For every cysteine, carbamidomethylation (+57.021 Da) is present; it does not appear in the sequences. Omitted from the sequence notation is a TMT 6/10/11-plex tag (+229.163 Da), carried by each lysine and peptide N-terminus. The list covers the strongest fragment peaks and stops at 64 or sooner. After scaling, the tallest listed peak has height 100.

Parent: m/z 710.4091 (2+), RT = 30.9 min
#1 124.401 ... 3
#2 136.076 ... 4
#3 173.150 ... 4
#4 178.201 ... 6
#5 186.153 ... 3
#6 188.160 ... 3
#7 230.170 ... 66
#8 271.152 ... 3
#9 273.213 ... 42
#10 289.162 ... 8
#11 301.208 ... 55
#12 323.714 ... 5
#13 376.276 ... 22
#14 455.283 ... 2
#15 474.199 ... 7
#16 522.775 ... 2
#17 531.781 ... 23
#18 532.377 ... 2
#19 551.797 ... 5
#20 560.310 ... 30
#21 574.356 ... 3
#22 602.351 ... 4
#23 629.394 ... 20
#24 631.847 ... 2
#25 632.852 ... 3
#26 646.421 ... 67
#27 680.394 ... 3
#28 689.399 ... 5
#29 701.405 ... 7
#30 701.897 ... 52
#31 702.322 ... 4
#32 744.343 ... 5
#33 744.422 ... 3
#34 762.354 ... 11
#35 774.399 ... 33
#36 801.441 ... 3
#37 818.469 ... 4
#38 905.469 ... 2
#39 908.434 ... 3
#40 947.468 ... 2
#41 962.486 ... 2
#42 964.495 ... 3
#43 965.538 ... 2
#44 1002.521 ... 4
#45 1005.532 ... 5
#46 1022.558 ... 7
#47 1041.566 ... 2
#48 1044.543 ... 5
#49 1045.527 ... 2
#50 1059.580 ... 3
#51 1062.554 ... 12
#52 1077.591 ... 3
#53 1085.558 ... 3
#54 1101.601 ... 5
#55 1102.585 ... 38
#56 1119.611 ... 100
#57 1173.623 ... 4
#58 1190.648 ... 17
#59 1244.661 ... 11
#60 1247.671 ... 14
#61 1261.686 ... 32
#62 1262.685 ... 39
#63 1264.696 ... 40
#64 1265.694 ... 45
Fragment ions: 376.276 = y1, 532.377 = y2, 646.421 = y3, 818.469 = y5, 965.538 = y6, 1022.558 = y7, 1119.611 = y8, 560.310 = y8^2, 301.208 = b1, 455.283 = b3, 602.351 = b4, 774.399 = b6, 1044.543 = b8, 522.775 = b8^2, 629.394 = y3-NH3, 744.422 = y4-NH3, 801.441 = y5-NH3, 1005.532 = y7-NH3, 1101.601 = y8-H2O, 1102.585 = y8-NH3, 551.797 = y8-NH3^2, 273.213 = a1, 574.356 = a4, 701.405 = precursor-H2O^2, 701.897 = precursor-NH3^2, 271.152 = internal NR, 474.199 = internal PGFGD, 230.170 = tag ion
Hits:
1. APGFGDNRK - 99%
PTMs: only the fixed ones; Calculated mass: 1418.8036 Da; Error: +0.0 ppm; Bond coverage: 7 of 8; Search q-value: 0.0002; Species: Mus musculus; Order taken from the database: G5-D6

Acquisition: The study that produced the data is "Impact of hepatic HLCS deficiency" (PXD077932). In terms of species, the sample is from Mus musculus. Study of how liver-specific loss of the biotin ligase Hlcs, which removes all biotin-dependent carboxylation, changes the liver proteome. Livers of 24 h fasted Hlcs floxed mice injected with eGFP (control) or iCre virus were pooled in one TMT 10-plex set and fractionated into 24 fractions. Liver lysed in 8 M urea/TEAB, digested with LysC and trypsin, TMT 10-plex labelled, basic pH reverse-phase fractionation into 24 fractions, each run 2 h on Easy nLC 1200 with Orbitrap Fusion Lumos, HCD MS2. Sample conditions: run type: fraction series; material: liver; genotype: Hlcs floxed; time: 24 h fasted; tmt mix: eGFP-injected control and iCre-injected Hlcs liver knockout; fraction: 7. Peptides were generated by digestion with trypsin. Fragmentation: HCD; instrument: Orbitrap Fusion Lumos.